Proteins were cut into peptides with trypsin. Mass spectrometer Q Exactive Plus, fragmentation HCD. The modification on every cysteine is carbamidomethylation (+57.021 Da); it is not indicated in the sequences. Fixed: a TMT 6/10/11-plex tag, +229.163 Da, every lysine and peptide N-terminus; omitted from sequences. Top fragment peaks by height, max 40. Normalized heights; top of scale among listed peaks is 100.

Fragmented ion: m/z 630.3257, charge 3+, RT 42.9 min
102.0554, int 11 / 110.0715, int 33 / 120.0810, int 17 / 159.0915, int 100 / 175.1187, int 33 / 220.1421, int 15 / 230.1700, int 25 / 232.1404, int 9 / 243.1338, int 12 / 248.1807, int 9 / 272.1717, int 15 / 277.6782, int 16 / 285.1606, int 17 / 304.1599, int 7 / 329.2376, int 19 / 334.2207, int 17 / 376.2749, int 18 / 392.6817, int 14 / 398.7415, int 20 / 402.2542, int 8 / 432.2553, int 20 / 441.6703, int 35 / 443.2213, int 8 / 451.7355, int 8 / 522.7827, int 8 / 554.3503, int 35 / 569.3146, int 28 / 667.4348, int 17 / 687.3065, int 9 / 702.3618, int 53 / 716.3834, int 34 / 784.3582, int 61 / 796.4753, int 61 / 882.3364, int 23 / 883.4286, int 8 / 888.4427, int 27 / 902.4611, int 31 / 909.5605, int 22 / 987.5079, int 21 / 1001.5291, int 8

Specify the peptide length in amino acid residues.
Length: 14 residues.

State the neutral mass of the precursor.
The calculation (m/z − 1.00728) × 3 returns 1887.955 Da.

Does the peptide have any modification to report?
Negative.

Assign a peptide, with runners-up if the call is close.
{"TAQGDWVWFHSIGR": 0.99}

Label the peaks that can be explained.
{"Imm-W": 159.0915, "b5": 702.3618, "y6": 716.3834, "Imm-H": 110.0715, "y1": 175.1187, "y7": 902.4611, "y5": 569.3146, "b6": 888.4427, "whole tag": 230.1700, "b7": 987.5079, "y4": 432.2553, "y5(2+)": 285.1606, "Imm-F": 120.0810, "y2": 232.1404, "y7(2+)": 451.7355, "y8": 1001.5291, "y7-17(2+)": 443.2213, "b2": 402.2542}

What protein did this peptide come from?
histidine kinase (E8L03_10575, A0ABX6NHY2), residues 346 to 359; it is shared, with other genes numbering 1.

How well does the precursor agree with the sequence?
We calculate m/z 630.3267, so the error is -1.6 ppm.

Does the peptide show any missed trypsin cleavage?
Count: 0.